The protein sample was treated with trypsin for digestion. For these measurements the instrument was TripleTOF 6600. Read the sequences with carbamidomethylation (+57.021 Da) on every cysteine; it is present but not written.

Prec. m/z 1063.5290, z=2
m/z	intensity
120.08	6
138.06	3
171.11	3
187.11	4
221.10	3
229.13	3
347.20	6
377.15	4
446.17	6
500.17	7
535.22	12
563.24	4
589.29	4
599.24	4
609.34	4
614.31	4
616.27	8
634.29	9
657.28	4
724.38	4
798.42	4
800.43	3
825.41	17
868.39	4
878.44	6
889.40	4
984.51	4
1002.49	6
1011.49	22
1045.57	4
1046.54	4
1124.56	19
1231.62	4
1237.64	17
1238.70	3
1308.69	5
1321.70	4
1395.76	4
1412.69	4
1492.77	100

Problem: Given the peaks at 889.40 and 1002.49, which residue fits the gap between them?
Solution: The gap is 113.09, which matches leucine or isoleucine (L/I), residue mass 113.08.

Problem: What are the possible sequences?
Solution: {"VSFNDAPSAILWTDYVATR": "very high"}

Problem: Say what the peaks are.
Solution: 1492.77 -> y13, 1011.49 -> y8, 1124.56 -> y9, 825.41 -> y7, 1237.64 -> y10, 634.29 -> b6, 616.27 -> b6-18, 120.08 -> Imm-F, 347.20 -> y3, 1002.49 -> b10, 1308.69 -> y11, 609.34 -> y5, 187.11 -> b2, 889.40 -> b9, 563.24 -> b5, 171.11 -> int VA

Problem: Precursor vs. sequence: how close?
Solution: The theoretical m/z is 1063.5313, which gives an error of -2.1 ppm.

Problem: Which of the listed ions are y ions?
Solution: y3, y5, y7, y8, y9, y10, y11 and y13.

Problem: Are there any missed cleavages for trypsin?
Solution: There are none.